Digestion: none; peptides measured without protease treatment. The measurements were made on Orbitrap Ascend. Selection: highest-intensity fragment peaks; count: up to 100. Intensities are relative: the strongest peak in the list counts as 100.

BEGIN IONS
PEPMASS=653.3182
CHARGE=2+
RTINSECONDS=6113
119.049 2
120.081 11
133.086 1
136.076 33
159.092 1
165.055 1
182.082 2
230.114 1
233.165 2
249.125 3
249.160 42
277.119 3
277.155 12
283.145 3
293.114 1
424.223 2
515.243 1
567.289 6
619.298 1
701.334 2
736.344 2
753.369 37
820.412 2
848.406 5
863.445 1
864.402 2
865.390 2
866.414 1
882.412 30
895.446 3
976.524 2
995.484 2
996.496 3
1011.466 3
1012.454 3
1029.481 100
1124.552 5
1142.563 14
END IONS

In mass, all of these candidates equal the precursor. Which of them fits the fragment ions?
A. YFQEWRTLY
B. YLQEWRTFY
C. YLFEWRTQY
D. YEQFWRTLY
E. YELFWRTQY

The answer is YLFEWRTQY, option C. Ion types: b and y; matched: 5 for A, 6 for B, 12 for C, 5 for D and 8 for E.

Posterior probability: 99%
Fragment assignments: 1029.481 (y7) | 249.160 (a2) | 753.369 (y5) | 136.076 (Imm-Y) | 882.412 (y6) | 1142.563 (y8) | 277.155 (b2) | 120.081 (Imm-F) | 567.289 (y4) | 1124.552 (b8) | 277.119 (int FE) | 249.125 (int FE-CO) | 1011.466 (y7-H2O) | 895.446 (b6) | 1012.454 (y7-NH3) | 996.496 (b7) | 182.082 (y1) | 864.402 (y6-H2O) | 736.344 (y5-NH3) | 424.223 (b3) | 865.390 (y6-NH3) | 293.114 (y2-NH3) | 619.298 (int FEWR) | 230.114 (int TQ) | 515.243 (y7++) | 159.092 (Imm-W)